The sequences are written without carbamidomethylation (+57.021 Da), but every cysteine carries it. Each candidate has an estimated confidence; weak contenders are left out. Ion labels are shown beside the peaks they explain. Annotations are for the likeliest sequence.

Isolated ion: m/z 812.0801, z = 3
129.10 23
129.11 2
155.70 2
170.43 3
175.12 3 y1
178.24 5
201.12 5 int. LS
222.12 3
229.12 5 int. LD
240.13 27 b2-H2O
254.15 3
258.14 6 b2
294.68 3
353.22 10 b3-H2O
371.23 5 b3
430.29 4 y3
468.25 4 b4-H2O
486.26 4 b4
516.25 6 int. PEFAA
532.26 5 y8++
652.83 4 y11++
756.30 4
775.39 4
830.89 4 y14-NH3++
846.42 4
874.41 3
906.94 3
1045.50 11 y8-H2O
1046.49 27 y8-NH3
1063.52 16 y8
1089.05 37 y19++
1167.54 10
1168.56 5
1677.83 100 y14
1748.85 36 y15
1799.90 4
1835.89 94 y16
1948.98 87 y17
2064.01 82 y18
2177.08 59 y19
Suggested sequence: EKLDLSAPEFAAVPYEEDRVR [almost certain]
Modifications: none; Molecular formula: C108H168N28O36; Matched intensity: 89%; Species: Trichoplusia ni; Order not shown by the fragments: E1-K2, P8-F10, A11-V13, P14-D18, R19-V20

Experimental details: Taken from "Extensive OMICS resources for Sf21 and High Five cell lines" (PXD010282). The study's record names Spodoptera frugiperda and Trichoplusia ni. The sample: strain: High Five; material: cells; extract: tryptic peptides, high pH reversed-phase prefractionated; method: MaxQuant Andromeda peak list, HCD FTMS. Protease: trypsin. Multiply charged fragments may be listed at their singly charged m/z, since the data were charge-deconvoluted.